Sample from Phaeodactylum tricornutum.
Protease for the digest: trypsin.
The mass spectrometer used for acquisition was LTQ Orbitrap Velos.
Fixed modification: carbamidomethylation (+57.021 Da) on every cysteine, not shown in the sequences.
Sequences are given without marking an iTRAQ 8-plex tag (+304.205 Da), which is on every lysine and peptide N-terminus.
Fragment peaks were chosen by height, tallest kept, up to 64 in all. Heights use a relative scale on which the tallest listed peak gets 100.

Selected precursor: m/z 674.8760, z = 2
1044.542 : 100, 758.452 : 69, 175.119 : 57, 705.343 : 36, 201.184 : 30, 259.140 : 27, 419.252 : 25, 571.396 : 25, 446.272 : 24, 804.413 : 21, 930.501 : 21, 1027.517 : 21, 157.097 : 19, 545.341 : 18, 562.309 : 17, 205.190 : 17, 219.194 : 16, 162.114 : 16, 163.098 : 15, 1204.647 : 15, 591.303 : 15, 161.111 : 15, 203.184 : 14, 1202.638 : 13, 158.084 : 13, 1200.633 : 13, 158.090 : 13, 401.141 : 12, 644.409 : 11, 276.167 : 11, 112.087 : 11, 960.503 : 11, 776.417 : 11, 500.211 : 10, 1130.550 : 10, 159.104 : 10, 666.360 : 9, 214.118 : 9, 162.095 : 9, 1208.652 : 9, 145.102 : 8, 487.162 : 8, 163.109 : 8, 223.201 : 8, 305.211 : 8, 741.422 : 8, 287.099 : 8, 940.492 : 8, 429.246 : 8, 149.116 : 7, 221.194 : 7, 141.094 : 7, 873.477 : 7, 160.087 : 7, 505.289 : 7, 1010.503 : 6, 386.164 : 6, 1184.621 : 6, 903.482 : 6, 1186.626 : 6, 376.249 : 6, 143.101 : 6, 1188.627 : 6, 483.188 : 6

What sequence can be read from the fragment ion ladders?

The precursor at m/z 674.8760, charge 2+, has a neutral mass of 1347.737 Da.

In the y series, reading runs from the C-terminus and begins at water plus a proton (19.018):
y1 175.119: +156.101 = R
y2 276.167: +101.048 = T
y4 446.272: +170.105 = a gap, perhaps A + V, or G + L/I
y5 545.341: +99.069 = V
y6 644.409: +99.068 = V
y7 758.452: +114.043 = N
y8 873.477: +115.025 = D
y9 930.501: +57.024 = G
From the final y ion to the whole peptide (MH+): 418.24 = N with the terminal +304.21

b series, N-terminal residue first, counted from a proton (1.007):
b1 419.252: +418.245 = N with the terminal +304.21
b3 591.303: +172.051 = a gap, perhaps D + G
b4 705.343: +114.040 = N
b5 804.413: +99.070 = V
b6 903.482: +99.069 = V
b7 960.503: +57.021 = G
From the final b ion to the whole peptide (MH+ minus water): 370.23 = residues left unassigned

b 960.503 plus y 276.167 differs from the neutral mass plus two protons by 113.08 = L/I

The peptide matched here is NGDNVVGLTR; its mass is calculated as 1347.741 Da. The ladders do not distinguish L from I.

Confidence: 99%
Peak assignments: 175.119 (y1); 276.167 (y2); 446.272 (y4); 545.341 (y5); 644.409 (y6); 758.452 (y7); 873.477 (y8); 930.501 (y9); 419.252 (b1); 591.303 (b3); 705.343 (b4); 804.413 (b5); 903.482 (b6); 960.503 (b7); 158.090 (y1-17); 259.140 (y2-17); 429.246 (y4-17); 741.422 (y7-17); 776.417 (a5); 666.360 (p-17^2); 157.097 (internal-VG); 214.118 (internal-NV); 287.099 (internal-GDN); 386.164 (internal-GDNV); 112.087 (immonium R-17); 305.211 (tag ion)